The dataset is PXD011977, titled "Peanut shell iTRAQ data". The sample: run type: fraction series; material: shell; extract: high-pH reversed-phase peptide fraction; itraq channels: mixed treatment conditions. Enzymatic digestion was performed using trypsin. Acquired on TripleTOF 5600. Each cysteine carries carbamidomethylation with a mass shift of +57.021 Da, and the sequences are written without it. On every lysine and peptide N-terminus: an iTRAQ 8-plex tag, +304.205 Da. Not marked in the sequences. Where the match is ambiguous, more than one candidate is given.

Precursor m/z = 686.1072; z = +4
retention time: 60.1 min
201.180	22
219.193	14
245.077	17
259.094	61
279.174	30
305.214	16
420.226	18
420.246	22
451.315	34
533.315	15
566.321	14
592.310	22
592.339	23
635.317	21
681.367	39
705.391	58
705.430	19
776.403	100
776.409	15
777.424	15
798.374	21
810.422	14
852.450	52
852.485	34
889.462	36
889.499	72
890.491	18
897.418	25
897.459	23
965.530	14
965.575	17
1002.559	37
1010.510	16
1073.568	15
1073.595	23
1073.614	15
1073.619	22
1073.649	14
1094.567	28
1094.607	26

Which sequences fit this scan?
N[Deamidated]LQDIIAILGMDELSEDDK
Est. probability: 95%
Also possible: none close

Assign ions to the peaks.
305.214 (tag ion), 420.246 (b1), 451.315 (y1), 533.315 (b2), 681.367 (y3), 776.409 (b4), 810.422 (y4), 889.499 (b5), 897.459 (y5), 1002.559 (b6), 1073.614 (b7)